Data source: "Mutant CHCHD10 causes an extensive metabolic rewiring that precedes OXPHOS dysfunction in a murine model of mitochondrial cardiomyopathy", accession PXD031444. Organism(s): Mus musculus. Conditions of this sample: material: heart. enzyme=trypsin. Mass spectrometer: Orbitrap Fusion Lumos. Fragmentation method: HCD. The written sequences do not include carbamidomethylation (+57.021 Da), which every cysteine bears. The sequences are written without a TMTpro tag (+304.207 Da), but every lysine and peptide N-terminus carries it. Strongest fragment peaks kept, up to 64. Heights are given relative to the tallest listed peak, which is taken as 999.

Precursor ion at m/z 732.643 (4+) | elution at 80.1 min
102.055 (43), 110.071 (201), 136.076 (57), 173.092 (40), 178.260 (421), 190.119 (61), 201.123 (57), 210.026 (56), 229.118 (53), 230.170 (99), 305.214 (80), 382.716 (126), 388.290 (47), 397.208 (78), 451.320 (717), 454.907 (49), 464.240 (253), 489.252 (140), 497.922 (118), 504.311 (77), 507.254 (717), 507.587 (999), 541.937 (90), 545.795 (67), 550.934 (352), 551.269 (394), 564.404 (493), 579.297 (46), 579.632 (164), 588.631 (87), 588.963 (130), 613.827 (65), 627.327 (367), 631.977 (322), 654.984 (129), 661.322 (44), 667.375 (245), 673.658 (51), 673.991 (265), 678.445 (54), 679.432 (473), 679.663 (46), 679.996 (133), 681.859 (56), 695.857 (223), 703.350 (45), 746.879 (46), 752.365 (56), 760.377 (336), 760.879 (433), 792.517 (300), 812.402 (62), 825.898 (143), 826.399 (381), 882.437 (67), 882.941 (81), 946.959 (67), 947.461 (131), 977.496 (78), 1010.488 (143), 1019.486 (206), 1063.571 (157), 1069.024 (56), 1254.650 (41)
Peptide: TREGNDLYHEMIESGVIN(deam)LK [very high, 98%]
Modified residues: deamidation on N18; Elemental formula: C115[13C]14H209N29[15N]4O41S; Calculated mass: 2926.5356 Da; Share of listed intensity explained: 65%; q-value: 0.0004; Source protein: ATP synthase F(1) complex catalytic subunit beta, mitochondrial (Atp5f1b, P56480); Precursor neutral mass: 2926.543 Da; Order taken from the database: T1-D6, S14-G15
Peak annotations:
102.055 43 imm(E)
110.071 201 imm(H)
136.076 57 imm(Y)
173.092 40 ?
178.260 421 ?
190.119 61 ?
201.123 57 int(DL-CO)
210.026 56 ?
229.118 53 int(DL)
230.170 99 ?
305.214 80 whole tag
382.716 126 ?
388.290 47 ?
397.208 78 ?
451.320 717 y1
454.907 49 ?
464.240 253 b9+++
489.252 140 b6++
497.922 118 ?
504.311 77 ?
507.254 717 b10+++
507.587 999 b10+++ isotope
541.937 90 ?
545.795 67 b7++
550.934 352 b11+++
551.269 394 b11+++ isotope
564.404 493 y2
579.297 46 ?
579.632 164 ?
588.631 87 b12+++
588.963 130 b12+++ isotope
613.827 65 ?
627.327 367 b8++
631.977 322 ?
654.984 129 ?
661.322 44 ?
667.375 245 ?
673.658 51 ?
673.991 265 ?
678.445 54 ?
679.432 473 y3
679.663 46 b15+++
679.996 133 ?
681.859 56 ?
695.857 223 b9++
703.350 45 ?
746.879 46 ?
752.365 56 ?
760.377 336 b10++
760.879 433 b10++ isotope
792.517 300 y4
812.402 62 ?
825.898 143 b11++
826.399 381 ?
882.437 67 b12++
882.941 81 b12++ isotope
946.959 67 b13++
947.461 131 b13++ isotope
977.496 78 b6
1010.488 143 ?
1019.486 206 ?
1063.571 157 ?
1069.024 56 ?
1254.650 41 ?